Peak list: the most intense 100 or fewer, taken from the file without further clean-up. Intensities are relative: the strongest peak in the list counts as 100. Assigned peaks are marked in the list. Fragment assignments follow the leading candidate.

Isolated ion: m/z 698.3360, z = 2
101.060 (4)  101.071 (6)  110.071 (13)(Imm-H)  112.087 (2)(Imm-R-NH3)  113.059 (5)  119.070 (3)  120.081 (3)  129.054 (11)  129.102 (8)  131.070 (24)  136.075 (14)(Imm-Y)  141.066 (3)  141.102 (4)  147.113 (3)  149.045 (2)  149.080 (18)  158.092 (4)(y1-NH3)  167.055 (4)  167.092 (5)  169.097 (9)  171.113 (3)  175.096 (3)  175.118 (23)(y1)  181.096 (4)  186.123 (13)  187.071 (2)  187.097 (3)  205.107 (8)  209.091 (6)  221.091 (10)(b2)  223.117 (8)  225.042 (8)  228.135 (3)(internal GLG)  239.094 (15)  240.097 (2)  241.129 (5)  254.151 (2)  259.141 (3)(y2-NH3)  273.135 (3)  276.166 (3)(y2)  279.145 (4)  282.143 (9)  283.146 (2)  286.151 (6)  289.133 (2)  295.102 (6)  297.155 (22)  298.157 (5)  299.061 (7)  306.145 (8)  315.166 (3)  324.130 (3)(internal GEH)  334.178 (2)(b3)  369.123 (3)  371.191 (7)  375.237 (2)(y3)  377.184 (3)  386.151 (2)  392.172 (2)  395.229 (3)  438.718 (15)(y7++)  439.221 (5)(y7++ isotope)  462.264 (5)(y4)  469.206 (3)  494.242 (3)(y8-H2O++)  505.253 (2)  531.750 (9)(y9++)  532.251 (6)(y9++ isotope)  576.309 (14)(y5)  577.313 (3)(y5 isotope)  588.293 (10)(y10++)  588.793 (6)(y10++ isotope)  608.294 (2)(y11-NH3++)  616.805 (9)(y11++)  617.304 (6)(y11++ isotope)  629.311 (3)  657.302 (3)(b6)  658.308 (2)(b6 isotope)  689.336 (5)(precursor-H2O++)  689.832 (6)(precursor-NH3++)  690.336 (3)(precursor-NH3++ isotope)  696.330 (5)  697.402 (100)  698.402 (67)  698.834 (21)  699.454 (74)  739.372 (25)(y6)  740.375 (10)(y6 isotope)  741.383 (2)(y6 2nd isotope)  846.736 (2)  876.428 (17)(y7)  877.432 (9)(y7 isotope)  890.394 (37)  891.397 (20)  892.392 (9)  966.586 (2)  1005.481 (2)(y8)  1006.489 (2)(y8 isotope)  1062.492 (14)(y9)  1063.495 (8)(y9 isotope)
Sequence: YGLGEHYNSVTR (0.99)
Modified residues: none; Monoisotopic mass: 1394.6579 Da; Matched intensity: 31%

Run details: The sample originates from Homo sapiens. Method used for fragmentation: HCD.